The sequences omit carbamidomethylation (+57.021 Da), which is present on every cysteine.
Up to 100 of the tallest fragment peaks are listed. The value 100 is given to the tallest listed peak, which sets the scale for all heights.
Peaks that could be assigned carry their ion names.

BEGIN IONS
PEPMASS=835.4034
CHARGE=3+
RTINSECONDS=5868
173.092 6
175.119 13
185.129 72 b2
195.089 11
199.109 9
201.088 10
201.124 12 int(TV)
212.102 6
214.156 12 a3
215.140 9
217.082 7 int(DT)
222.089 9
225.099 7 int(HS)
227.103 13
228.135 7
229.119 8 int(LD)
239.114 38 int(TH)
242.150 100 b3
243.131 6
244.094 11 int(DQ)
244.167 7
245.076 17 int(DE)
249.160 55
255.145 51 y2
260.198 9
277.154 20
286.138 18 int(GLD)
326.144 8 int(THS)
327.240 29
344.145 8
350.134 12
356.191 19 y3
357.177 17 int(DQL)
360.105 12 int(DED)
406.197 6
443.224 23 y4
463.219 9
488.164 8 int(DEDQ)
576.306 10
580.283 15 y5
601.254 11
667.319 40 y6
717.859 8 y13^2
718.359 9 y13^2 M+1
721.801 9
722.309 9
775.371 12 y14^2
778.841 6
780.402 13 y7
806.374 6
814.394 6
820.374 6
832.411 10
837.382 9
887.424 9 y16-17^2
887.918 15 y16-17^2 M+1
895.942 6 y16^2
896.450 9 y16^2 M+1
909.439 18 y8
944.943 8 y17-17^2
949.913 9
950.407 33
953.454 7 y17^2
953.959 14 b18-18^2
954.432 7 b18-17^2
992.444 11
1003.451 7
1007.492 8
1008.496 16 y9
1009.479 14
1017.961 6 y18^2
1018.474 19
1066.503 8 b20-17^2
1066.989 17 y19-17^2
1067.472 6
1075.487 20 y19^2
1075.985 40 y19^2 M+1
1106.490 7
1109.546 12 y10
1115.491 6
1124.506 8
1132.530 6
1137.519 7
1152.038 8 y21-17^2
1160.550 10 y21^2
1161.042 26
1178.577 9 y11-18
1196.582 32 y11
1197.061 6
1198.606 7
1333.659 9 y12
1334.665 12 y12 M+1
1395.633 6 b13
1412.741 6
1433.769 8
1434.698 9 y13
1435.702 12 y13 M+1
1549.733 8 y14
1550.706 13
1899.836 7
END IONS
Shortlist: {"LAGLDEDQLDTHSTVEISHSTHV": 0.99}
Error: +2.3 ppm | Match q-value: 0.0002 | Protein match: ABC transporter ced-7 (ced-7, P34358) | Organism: Caenorhabditis elegans | Observed mass: 2503.188 Da | Order taken from the database: L1-A2, Q8-L9, H22-V23

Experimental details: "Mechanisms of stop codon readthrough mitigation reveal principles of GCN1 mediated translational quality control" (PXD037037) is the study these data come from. The study's record names Caenorhabditis elegans and Homo sapiens. Worm lysates were used for GFP-Trap or UV-crosslinked biotinylated-probe mRNA pull-down. Bound proteins were digested on-bead with the iST kit (trypsin) and measured label-free on a Q Exactive HF. Digestion protease: trypsin. Fragmentation by HCD; spectra measured on Q Exactive HF.